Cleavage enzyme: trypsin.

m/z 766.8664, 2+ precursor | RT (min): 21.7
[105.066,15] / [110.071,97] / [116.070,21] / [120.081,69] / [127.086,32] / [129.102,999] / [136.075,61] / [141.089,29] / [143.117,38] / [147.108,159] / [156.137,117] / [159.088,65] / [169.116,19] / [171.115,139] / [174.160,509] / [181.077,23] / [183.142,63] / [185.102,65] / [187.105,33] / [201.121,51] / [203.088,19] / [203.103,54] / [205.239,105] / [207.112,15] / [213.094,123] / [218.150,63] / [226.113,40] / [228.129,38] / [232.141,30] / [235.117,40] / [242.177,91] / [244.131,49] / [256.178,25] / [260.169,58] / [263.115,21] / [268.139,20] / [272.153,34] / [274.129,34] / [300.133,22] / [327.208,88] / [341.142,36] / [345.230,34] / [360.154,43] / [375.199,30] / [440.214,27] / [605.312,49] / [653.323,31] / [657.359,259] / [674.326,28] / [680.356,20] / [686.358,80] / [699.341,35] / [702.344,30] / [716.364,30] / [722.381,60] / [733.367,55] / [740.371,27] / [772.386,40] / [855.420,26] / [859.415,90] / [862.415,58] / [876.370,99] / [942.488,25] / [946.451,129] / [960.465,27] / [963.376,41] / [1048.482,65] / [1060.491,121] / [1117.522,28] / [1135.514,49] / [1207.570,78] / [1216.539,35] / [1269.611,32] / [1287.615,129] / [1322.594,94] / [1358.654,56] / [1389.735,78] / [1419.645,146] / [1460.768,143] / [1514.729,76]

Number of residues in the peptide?
It has 14 residues.

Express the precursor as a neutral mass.
It is 1531.718 Da, since (m/z − 1.00728) × 2 gives that value.

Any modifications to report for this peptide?
No, none.

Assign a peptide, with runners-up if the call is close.
LPDFNSSDPNEVAK (prob. 99%)

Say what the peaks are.
218.150 y2 | 657.359 y6 | 772.386 y7 | 859.415 y8 | 946.451 y9 | 1060.491 y10 | 1207.570 y11 | 1322.594 y12 | 1419.645 y13 | 674.326 b6 | 876.370 b8 | 129.102 y1-H2O | 201.121 y2-NH3 | 360.154 int(PDF) | 440.214 int(PNEV) | 120.081 imm. F

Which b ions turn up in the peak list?
b6 and b8.

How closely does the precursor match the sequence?
Theoretical m/z = 766.8650, thus error = +1.8 ppm.